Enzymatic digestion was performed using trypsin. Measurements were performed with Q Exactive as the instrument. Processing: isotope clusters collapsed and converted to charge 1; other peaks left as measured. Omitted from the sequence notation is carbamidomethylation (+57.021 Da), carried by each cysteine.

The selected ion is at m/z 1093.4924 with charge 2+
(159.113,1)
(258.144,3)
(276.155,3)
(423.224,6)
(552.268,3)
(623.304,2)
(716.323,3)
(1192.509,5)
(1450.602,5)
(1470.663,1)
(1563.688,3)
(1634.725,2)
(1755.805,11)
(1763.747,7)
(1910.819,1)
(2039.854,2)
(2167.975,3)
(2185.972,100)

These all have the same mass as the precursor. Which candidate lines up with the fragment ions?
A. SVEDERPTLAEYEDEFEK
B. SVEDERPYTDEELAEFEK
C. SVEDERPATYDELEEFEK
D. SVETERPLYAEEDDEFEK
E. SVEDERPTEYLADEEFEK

Answer: B

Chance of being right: 0.99
Ion assignments: 159.11: a2; 258.14: y2-H2O; 276.16: y2; 423.22: y3; 552.27: y4; 623.30: y5; 716.32: b6; 1192.51: b10; 1450.60: b12; 1470.66: y12; 1563.69: b13; 1634.73: b14; 1755.81: y14; 1763.75: b15; 1910.82: b16; 2039.85: b17; 2185.97: parent